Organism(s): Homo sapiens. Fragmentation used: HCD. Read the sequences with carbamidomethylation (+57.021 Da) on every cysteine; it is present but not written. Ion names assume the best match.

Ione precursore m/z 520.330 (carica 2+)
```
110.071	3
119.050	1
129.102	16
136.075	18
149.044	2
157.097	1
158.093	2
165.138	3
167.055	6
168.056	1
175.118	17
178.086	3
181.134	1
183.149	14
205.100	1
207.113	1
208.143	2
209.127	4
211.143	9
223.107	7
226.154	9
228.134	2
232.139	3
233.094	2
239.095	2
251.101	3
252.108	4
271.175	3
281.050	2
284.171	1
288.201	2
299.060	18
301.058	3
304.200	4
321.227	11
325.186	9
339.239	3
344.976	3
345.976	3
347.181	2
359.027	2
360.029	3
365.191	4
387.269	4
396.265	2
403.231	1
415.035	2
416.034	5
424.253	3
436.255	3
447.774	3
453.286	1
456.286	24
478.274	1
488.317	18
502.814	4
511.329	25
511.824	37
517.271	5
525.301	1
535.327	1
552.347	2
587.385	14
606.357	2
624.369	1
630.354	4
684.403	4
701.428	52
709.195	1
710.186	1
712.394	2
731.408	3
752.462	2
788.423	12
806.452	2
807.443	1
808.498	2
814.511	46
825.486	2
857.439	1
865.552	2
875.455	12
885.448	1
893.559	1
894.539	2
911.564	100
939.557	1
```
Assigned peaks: 175.12: y1, 288.20: y2, 387.27: y3, 488.32: y4, 587.39: y5, 701.43: y6, 814.51: y7, 911.56: y8, 456.29: y8++, 226.15: b2, 339.24: b3, 552.35: b5, 752.46: b7, 865.55: b8, 158.09: y1-NH3, 271.18: y2-NH3, 684.40: y6-NH3, 893.56: y8-H2O, 894.54: y8-NH3, 447.77: y8-NH3++, 208.14: b2-H2O, 209.13: b2-NH3, 321.23: b3-H2O, 436.26: b4-NH3, 535.33: b5-NH3, 511.33: precursor-H2O++, 511.82: precursor-NH3++, 183.15: int(PL-CO), 211.14: int(PL), 228.13: int(LN), 325.19: int(PLN), 424.25: int(PLNV), 525.30: int(PLNVT), 624.37: int(PLNVTV)
Call: KPLNVTVIR, 90%
Modifications: none; Molecular formula: C47H86N14O12; Protein's organism: Homo sapiens; Precursor neutral mass: 1038.645 Da; Order not shown by the fragments: none